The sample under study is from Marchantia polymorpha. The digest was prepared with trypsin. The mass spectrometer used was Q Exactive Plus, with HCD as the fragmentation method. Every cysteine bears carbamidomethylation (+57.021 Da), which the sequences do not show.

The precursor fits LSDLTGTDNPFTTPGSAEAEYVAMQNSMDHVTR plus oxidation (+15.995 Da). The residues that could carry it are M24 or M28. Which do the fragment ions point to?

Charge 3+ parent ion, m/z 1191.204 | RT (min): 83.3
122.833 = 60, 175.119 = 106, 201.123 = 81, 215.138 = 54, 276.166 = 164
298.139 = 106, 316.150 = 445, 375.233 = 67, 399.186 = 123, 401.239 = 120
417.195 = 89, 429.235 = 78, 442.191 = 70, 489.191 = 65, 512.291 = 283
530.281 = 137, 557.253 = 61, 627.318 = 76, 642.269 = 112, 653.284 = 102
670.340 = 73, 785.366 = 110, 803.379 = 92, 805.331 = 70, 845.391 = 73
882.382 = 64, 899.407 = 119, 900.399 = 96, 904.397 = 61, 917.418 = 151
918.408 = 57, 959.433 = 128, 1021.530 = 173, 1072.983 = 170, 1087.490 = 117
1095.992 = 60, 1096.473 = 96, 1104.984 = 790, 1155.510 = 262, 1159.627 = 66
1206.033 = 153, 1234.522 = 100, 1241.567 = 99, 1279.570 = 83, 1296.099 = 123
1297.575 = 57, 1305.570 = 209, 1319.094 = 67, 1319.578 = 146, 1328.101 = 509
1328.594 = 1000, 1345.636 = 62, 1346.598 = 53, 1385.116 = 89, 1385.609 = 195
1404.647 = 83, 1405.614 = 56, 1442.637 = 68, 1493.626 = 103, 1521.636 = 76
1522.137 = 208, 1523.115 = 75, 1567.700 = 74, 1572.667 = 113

y7 at 845.391, y8 at 959.433 and y9 at 1087.490 will fit M24 but will not fit M28. It is on M24, making the peptide LSDLTGTDNPFTTPGSAEAEYVAM[Oxidation]QNSMDHVTR.

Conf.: 99%
What each peak is: y1 at 175.12; b2 at 201.12; int. LT at 215.14; y2 at 276.17; b3-H2O at 298.14; b3 at 316.15; y3 at 375.23; a4 at 401.24; int. SDLT at 417.20; b4 at 429.24; int. PGSAE at 442.19; y4 at 512.29; b5 at 530.28; y5 at 627.32; y11^2+ at 653.28; b7-H2O at 670.34; b8-H2O at 785.37; b8 at 803.38; y7 at 845.39; b9-H2O at 899.41; b9-NH3 at 900.40; b9 at 917.42; y8 at 959.43; y20-CH4SO^2+ at 1072.98; y9 at 1087.49; y20-H2O^2+ at 1095.99; y20-NH3^2+ at 1096.47; y20^2+ at 1104.98; y21^2+ at 1155.51; y22^2+ at 1206.03; y10 at 1234.52; y11-CH4SO at 1241.57; y23^2+ at 1279.57; y24-CH4SO^2+ at 1296.10; y11 at 1305.57; y24-H2O^2+ at 1319.09; y24-NH3^2+ at 1319.58; y24^2+ at 1328.10; y24^2+ isotope at 1328.59; b13-H2O at 1345.64; b13-NH3 at 1346.60; y25^2+ at 1385.12; y25^2+ isotope at 1385.61; y12 at 1404.65; y26^2+ at 1442.64; y13 at 1567.70